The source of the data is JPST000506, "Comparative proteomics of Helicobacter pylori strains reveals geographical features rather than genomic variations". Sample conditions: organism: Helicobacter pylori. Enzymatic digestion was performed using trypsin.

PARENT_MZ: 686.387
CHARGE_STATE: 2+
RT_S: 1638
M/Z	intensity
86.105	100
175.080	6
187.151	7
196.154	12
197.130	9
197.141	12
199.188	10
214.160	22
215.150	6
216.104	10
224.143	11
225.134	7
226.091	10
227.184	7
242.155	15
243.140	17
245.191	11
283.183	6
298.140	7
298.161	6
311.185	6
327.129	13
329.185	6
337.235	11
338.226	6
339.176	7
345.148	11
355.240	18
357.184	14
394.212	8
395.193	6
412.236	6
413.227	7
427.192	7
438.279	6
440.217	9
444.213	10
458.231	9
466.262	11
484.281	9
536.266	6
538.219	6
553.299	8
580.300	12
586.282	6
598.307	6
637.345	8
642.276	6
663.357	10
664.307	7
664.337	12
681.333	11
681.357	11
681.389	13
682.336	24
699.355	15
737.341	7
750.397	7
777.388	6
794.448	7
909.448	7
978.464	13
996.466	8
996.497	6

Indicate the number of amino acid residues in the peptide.
A total of 12 residues.

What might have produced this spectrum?
QILENTIDSLIL
How sure: high

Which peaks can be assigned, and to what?
y2: 245.191
b2: 242.155
b3: 355.240
b4: 484.281
b5: 598.307
b6: 699.355
b2-H2O: 224.143
b2-NH3: 225.134
b3-H2O: 337.235
b4-H2O: 466.262
b5-H2O: 580.300
b6-H2O: 681.357
b6-NH3: 682.336
b7-H2O: 794.448
b8-H2O: 909.448
b9-H2O: 996.497
a2: 214.160
internal-ENT-H2O: 327.129
internal-NTI: 329.185
internal-LEN-H2O: 339.176
internal-ENT: 345.148
internal-LEN: 357.184
internal-NTID: 444.213
internal-LENT: 458.231

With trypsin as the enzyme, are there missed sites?
No site was missed.

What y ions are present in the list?
y2.

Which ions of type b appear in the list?
b2, b3, b4, b5 and b6.

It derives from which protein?
Purine-nucleoside phosphorylase (F7218_02830, A0A7K1NZK8, Helicobacter pylori), residues 169 to 180; the same sequence is also encoded elsewhere (other genes: 2).